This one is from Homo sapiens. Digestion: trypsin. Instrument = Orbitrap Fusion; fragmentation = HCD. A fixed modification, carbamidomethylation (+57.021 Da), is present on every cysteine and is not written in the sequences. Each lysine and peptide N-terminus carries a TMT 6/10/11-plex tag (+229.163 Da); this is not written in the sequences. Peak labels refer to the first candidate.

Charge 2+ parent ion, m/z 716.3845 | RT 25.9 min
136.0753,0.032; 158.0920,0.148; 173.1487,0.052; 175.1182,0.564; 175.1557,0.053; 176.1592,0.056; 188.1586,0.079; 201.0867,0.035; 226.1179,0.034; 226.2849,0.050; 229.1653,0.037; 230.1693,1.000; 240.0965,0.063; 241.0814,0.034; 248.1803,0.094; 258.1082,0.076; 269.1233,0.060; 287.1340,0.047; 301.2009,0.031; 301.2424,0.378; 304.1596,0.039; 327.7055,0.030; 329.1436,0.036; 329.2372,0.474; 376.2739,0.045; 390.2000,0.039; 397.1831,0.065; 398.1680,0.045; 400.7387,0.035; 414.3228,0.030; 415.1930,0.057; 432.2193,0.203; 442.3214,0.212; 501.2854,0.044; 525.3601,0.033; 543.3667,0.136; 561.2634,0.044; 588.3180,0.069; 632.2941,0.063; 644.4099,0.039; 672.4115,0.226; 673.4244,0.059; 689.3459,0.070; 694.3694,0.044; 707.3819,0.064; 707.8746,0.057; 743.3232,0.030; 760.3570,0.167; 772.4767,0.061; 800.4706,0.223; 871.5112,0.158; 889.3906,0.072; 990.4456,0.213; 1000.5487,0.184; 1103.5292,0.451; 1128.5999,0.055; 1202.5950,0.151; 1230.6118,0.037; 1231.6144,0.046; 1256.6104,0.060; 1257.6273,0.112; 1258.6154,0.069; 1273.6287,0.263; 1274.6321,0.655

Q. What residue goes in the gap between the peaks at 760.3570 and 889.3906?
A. The step is 129.0336; glutamate (E) has residue mass 129.0426 and matches it.

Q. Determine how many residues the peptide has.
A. The peptide has 10 residues.

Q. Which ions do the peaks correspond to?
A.
intact tag: 230.1693
y1: 175.1182
b1: 329.2372
y9: 1103.5292
a1: 301.2424
b4: 672.4115
b5: 800.4706
y8: 990.4456
b2: 442.3214
y3: 432.2193
b7: 1000.5487
y6: 760.3570
b6: 871.5112
y1-NH3: 158.0920
b3: 543.3667
int(EQ): 258.1082
y7: 889.3906
p-H2O^2+: 707.3819
int(EQ-H2O): 240.0965
y5: 632.2941
a5: 772.4767
y3-NH3: 415.1930
p-NH3^2+: 707.8746
b8: 1128.5999
y2-NH3: 287.1340
y4: 561.2634
y2: 304.1596
int(EQA): 329.1436
int(AE): 201.0867
b3-H2O: 525.3601
y6-NH3: 743.3232
a2: 414.3228

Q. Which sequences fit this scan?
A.
1. VLTEQAEQER 99%

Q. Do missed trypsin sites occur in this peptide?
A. Zero missed sites.

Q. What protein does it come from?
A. UPF0415 protein C7orf25 (C7orf25, Q9BPX7), residues 275 to 284.

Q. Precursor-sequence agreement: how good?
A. Error in ppm: -1.7 (calculated m/z 716.3857).